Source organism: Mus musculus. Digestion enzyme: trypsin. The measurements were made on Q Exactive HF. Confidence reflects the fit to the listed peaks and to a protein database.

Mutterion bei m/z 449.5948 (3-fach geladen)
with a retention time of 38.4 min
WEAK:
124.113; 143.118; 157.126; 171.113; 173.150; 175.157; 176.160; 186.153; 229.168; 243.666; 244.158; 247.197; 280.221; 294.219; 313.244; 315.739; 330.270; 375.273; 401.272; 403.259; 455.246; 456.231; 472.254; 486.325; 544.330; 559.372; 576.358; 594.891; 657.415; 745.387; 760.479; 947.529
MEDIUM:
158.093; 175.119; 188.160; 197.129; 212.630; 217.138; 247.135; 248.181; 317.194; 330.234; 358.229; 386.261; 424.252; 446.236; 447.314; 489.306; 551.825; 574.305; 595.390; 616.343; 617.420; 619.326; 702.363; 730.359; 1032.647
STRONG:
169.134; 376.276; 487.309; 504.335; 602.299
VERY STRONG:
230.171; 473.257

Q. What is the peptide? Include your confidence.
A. [TMT6plex]-QDEQLQK[TMT6plex]
Estimated confidence: confident

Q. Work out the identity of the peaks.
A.
- 230.171: tag ion
- 244.158: y2-NH3++
- 330.234: a1
- 358.229: b1
- 376.276: y1
- 455.246: b2-H2O
- 456.231: b2-NH3
- 473.257: b2
- 486.325: y2-H2O
- 487.309: y2-NH3
- 504.335: y2
- 574.305: a3
- 602.299: b3
- 617.420: y3
- 702.363: a4
- 730.359: b4

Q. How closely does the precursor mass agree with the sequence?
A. Compared with the calculated m/z (449.5942), the error amounts to +1.4 ppm.

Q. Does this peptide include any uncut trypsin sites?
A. There are none.

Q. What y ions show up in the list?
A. y1, y2 and y3.